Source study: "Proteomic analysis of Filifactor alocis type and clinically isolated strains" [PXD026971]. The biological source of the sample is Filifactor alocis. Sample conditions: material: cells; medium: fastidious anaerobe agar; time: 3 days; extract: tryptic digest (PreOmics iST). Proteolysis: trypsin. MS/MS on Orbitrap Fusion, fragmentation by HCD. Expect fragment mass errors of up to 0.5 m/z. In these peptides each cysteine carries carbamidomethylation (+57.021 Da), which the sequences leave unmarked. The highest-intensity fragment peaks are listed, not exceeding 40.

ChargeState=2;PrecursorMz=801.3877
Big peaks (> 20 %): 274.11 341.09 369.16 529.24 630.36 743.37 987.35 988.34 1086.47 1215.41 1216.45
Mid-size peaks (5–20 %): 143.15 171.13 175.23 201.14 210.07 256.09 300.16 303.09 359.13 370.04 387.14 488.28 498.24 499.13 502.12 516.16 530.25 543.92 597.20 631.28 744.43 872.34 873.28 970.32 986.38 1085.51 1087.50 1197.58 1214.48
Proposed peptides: {"ESGIEVN(deam)ELTPEQR": 0.98}
Modifications: deamidation on N7
Calculated monoisotopic mass: 1600.7580 Da
Precursor error: +1.7 ppm
Intensity explained: 82%
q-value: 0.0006
Source protein: TRAP transporter solute receptor, DctP family (HMPREF0389_00949, D6GQH4)
Marked peaks:
987.35: y8
529.24: y4
1086.47: y9
1215.41: y10
369.16: b4-H2O
988.34: y8 iso1
630.36: y5
1216.45: y10 iso1
743.37: y6
274.11: b3
872.34: y7
1087.50: y9 iso1
359.13: a4
498.24: b5-H2O
530.25: y4 iso1
873.28: y7 iso1
744.43: y6 iso1
631.28: y5 iso1
303.09: y2
1197.58: y10-H2O
387.14: b4
970.32: y8-NH3
488.28: a5
543.92: y9++
256.09: b3-H2O
597.20: b6-H2O
370.04: b4-H2O iso1
516.16: b5
175.23: y1